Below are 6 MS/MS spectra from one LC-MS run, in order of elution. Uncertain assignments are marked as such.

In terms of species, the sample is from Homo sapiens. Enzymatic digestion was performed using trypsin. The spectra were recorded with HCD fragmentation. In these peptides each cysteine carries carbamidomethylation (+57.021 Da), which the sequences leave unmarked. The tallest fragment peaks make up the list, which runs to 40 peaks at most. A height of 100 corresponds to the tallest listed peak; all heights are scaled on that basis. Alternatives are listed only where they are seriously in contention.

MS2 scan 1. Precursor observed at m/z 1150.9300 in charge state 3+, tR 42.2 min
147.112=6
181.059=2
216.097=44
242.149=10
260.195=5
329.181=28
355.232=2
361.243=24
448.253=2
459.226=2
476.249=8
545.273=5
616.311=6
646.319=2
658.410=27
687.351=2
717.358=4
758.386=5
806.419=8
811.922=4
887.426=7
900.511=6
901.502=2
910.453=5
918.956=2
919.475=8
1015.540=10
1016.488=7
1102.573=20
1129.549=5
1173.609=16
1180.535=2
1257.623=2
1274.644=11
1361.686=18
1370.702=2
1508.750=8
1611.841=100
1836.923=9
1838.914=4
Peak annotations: y4 = 545.273, y5 +A = 616.311, y6 +A = 687.351, y7 +A = 758.386, y8 +E = 887.426, y9 +E = 1016.488, y10 +L = 1129.549, y11 +Q = 1257.623, y12 +L = 1370.702, y14 +LQ = 1611.841, y14++ = 806.419, int. SQL = 329.181, int. LQL = 355.232
Best hit: LRESQLKDLEAEN[+0.9840]RRLQLQLEEAAAQNQR 25%; else LRESQ[+0.9840]LKDLEAENRRLQLQLEEAAAQNQR 20%; else LRESQLKDLEAENRRLQLQLEEAAAQNQR at M+1 20%; else LRESQLKDLEAENRRLQ[+0.9840]LQLEEAAAQNQR 20%
From protein: RUN domain-containing protein 3A (RUNDC3A, Q59EK9)

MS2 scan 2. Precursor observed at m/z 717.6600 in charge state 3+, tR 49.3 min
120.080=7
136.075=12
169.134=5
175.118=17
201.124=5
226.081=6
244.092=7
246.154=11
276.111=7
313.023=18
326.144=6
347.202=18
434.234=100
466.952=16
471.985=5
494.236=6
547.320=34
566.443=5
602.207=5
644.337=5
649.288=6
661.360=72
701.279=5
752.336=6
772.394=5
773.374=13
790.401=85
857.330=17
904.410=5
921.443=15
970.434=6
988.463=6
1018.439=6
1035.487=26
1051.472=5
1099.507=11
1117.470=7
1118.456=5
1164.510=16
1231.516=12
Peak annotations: y1 +R = 175.118, y2 +A = 246.154, y3 +T = 347.202, y4 +S = 434.234, y5 +I = 547.320, y6 +N = 661.360, y7 +E = 790.401, y8 +M = 921.443, y9 +N = 1035.487, y6-NH3 = 644.337, y7-H2O = 772.394, y7-NH3 = 773.374, y8-NH3 = 904.410, b9-NH3 = 970.434, int. SI = 201.124, int. EN-H2O = 226.081, int. EN = 244.092
Best hit: VP[+15.9949]NNCVSSIENMENISTAR 80%; else VPNNCVSSIENM[+15.9949]ENISTAR 20%
Positional isomers that this scan does not fully resolve.
From protein: RUN domain-containing protein 3A (RUNDC3A, Q59EK9)

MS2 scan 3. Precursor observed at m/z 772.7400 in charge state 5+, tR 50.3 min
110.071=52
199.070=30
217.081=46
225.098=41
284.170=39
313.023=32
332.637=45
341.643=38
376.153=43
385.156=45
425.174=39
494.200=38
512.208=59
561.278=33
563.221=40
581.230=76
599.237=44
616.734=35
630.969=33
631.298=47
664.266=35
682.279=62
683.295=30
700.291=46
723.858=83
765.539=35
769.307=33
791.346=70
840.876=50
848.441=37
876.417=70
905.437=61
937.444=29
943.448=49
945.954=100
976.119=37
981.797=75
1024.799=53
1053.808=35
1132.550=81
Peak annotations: y2 +HK = 284.170, y6 = 848.441, y8++ +SW = 561.278, y12++ = 791.346, y13++ +V = 840.876, y15++ +PL = 945.954, y15+++ = 630.969, y18++ +PYL = 1132.550, y21+++ +PEH = 876.417, y22+++ +S = 905.437, b2 +HS = 225.098, b4 +AE = 425.174, b5 +S = 512.208, b6 +S = 599.237, b7 +T = 700.291, y15-NH3++ = 937.444, b5-H2O = 494.200, b6-H2O = 581.230, b7-H2O = 682.279, b7-H2O++ = 341.643, b8-H2O = 769.307, b8-H2O++ = 385.156, int. ES-H2O = 199.070, int. ES = 217.081, immonium H = 110.071, y15+++ 13C = 631.298
Best hit: HSAESSTSEDN[+0.9840]SPEHPYLPLVTDEDSWYSKWHK 45%; else HSAESSTSEDNSPEHPYLPLVTDEDSWYSKWHK at M+1 45%
Deamidation and a 13C precursor both add about 1 Da.
From protein: RUN domain-containing protein 3A (RUNDC3A, Q59EK9)

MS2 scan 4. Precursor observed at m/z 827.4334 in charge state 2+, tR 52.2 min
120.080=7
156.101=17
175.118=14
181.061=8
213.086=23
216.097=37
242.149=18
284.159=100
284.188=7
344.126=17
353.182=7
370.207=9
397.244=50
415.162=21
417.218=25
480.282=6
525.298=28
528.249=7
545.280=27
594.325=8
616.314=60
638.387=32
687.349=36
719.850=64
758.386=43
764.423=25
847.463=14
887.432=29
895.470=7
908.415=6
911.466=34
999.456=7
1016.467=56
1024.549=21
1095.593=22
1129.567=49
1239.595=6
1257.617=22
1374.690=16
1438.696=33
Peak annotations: y1 +R = 175.118, y3 +NQ = 417.218, y4 +Q = 545.280, y5 +A = 616.314, y6 +A = 687.349, y7 +A = 758.386, y8 +E = 887.432, y9 +E = 1016.467, y10 +L = 1129.567, y11 +Q = 1257.617, b1 +[+42.0106]-L = 156.101, b2 +Q = 284.159, b3 +L = 397.244, b4 +Q = 525.298, b5 +L = 638.387, y4-NH3 = 528.249, y9-NH3 = 999.456, y11-H2O = 1239.595, int. QL = 242.149, int. QLQ = 370.207
Best hit: [+42.0106]-LQLQLEEAAAQNQR 99%
Theoretical neutral mass: 1652.8482 Da
From protein: RUN domain-containing protein 3A (RUNDC3A, Q59EK9)
Order not shown by the fragments: N12-Q13

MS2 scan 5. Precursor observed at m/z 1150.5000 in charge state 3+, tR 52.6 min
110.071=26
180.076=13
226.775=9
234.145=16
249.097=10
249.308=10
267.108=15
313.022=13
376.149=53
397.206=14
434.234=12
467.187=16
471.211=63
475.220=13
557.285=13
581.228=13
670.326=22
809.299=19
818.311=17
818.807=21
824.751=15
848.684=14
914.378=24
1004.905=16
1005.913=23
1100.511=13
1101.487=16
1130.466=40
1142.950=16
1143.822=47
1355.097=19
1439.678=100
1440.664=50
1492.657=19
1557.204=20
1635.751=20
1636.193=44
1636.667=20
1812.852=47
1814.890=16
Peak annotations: y2 +SK = 234.145, y3 +Y = 397.206, y5 +SW = 670.326, y7 +ED = 914.378, y9 +TD = 1130.466, y12 +PLV = 1439.678, y15 +PYL = 1812.852, b1 +[+42.0106]-H = 180.076, b2 +S = 267.108, b4 +AE = 467.187, b18++ = 1005.913, b2-H2O = 249.097, immonium H = 110.071
Best hit: [+42.0106]-HSAESSTSEDNSPEHPYLPLVTDEDSWYSK 90%
Theoretical neutral mass: 3448.4855 Da
From protein: RUN domain-containing protein 3A (RUNDC3A, Q59EK9)
Order not shown by the fragments: A3-E4, S5-H15, P16-L18, P19-V21, T22-D23, E24-D25, S26-W27, S29-K30

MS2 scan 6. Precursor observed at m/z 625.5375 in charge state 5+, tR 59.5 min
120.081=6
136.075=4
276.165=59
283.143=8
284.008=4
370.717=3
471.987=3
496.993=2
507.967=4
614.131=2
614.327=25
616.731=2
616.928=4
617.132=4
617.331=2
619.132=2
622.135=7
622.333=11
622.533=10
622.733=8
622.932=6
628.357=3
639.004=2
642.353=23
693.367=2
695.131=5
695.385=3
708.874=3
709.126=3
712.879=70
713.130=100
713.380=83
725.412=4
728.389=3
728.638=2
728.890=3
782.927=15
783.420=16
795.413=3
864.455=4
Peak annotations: y2 +TR = 276.165, y15+++ = 614.327, y20+++ = 795.413, y25^5 = 614.131, b6++ = 370.717, b11++ = 642.353, b16+++ = 639.004, b17+++ +Y = 693.367, precursor-NH3^5 = 622.135, immonium Y = 136.075, precursor-NH3^5 13C = 622.333, precursor-NH3^5 13C2 = 622.533, precursor-NH3^5 13C3 = 622.733
Best hit: GRAWIRVALMEKRMSEYITTALRDTR 60%